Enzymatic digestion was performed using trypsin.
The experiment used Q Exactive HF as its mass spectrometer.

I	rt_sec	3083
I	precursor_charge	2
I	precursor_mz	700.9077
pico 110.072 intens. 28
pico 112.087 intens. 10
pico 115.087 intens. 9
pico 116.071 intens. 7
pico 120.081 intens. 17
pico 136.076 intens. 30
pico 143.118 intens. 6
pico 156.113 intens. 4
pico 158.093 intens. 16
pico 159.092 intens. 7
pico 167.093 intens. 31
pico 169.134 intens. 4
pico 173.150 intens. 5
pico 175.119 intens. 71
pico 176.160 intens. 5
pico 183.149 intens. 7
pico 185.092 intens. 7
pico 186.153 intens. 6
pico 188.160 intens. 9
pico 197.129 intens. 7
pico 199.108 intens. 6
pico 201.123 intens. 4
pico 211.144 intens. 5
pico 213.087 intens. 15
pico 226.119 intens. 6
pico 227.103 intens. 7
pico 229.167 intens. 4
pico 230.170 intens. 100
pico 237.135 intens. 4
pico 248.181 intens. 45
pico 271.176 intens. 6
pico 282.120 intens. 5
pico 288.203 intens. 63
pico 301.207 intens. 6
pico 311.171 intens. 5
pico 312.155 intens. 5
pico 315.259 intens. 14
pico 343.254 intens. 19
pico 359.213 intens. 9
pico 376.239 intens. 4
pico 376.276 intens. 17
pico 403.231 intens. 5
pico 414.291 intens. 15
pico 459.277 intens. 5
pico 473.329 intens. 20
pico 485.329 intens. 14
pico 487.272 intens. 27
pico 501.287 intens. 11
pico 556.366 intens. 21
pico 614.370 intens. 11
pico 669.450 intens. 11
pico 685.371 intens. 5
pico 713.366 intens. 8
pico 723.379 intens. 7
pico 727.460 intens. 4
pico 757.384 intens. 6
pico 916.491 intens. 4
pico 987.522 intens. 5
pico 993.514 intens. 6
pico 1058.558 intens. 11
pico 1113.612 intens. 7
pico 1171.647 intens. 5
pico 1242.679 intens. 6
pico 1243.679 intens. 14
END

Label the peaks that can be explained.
[(175.119, "y1 +R"), (288.203, "y2 +L"), (403.231, "y3 +D"), (916.491, "y8"), (987.522, "y9 +A"), (1058.558, "y10 +A"), (343.254, "b1 +(tmt)-L"), (414.291, "b2 +A"), (485.329, "b3 +A"), (556.366, "b4 +A"), (669.450, "b5 +L"), (1113.612, "b9"), (158.093, "y1-NH3"), (271.176, "y2-NH3"), (315.259, "a1"), (112.087, "immonium R-NH3"), (230.170, "tag ion")]

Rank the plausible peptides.
(tmt)-LAAALTNNDLR (prob. 99%)
Likely also present: (tmt)-AAELLSNYPRPQEIDR (3+), giving b3 501.287, b4 614.370, b5 727.460, y6 757.384